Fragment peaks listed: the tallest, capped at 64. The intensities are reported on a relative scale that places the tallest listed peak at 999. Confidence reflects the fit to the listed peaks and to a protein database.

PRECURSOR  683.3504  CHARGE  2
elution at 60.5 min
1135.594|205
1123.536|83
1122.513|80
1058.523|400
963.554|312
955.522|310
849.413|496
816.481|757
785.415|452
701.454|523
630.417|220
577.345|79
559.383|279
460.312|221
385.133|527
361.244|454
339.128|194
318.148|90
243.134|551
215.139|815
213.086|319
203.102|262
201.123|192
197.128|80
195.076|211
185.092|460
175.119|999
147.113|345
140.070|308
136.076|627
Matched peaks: 147.113 y1 | 361.244 y3 | 460.312 y4 | 559.383 y5 | 630.417 y6 | 701.454 y7 | 816.481 y8 | 963.554 y9 | 1135.594 y11 | 213.086 b2-H2O | 385.133 b4-H2O | 203.102 a2 | 197.128 int. TL-H2O | 201.123 int. VT | 215.139 int. TL
Suggested sequence: ETGDFDAAVVTLK - 99%
Modified residues: none
Elemental formula: C60H96N14O22
Bonds covered: 9 of 12
Stretches of unproven order: E1-T2, G3-D4, T11-L12

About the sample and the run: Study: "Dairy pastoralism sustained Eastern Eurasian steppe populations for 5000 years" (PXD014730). Conditions of this sample: organism: Homo sapiens (ancient); material: dental calculus; extract: demineralized, SP3 protein extraction. The proteins underwent trypsin digestion. MS instrument: Q Exactive.